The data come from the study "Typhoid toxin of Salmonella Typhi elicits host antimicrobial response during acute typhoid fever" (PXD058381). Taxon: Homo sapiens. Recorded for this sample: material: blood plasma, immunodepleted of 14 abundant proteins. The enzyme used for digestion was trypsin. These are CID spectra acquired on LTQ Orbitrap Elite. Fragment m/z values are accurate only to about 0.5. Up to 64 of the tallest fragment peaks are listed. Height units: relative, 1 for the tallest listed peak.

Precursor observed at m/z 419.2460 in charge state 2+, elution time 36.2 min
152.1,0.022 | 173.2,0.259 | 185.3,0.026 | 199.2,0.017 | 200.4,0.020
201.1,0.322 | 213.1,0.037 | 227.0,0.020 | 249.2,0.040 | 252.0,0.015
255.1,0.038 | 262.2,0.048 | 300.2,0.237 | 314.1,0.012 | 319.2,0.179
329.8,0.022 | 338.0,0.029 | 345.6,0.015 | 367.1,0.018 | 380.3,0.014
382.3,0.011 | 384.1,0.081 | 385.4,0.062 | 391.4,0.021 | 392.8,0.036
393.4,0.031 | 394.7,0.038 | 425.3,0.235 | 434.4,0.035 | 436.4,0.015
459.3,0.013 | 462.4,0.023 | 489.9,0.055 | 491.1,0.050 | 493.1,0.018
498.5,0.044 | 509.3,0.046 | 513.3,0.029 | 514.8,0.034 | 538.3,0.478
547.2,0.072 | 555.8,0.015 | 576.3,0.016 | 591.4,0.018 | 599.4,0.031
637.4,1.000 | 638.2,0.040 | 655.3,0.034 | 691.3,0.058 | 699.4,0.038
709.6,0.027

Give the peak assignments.
  262.2 y2
  425.3 y3
  538.3 y4
  637.4 y5
  319.2 y5++
  201.1 b2
  300.2 b3
  173.2 a2
  385.4 a4
  638.2 y5 M+1

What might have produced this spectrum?
1. SLVLYSR, 95%

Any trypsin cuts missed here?
Count: 0.

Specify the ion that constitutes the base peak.
The annotation at m/z 637.4 is y5, which stands for the last 5 residues (VLYSR), charge 1+.

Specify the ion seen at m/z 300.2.
You are looking at b3 at m/z 300.2, which corresponds to the first 3 residues (SLV), charge 1+.